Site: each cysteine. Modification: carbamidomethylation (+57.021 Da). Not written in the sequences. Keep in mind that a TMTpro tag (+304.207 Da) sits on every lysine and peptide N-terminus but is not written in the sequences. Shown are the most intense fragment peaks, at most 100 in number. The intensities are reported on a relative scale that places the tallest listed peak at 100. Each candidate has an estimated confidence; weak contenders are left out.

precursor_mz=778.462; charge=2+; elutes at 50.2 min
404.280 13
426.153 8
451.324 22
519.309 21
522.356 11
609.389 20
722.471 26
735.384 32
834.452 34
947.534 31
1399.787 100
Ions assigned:
834.452,b5
735.384,b4
947.534,b6
722.471,y4
451.324,y1
519.309,b2
609.389,y3
404.280,b1
522.356,y2
Assignment: VDSEVLSAK
P(correct): 99%
Modifications: only the fixed ones; Calculated mass: 1554.9114 Da; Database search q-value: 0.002; Residues whose order the peaks leave open: S3-E4

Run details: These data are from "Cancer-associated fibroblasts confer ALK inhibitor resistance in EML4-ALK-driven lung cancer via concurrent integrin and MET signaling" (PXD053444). Species of origin: Homo sapiens. The sample: run type: fraction series; extract: whole proteome (no phospho-enrichment); tmt channels: vehicle (DMSO) or ALK inhibitor (AL1), monoculture or coculture with fibroblasts, 4 replicates each; fraction: 13. Enzyme used for proteolysis: trypsin. The measurements were made on Q Exactive.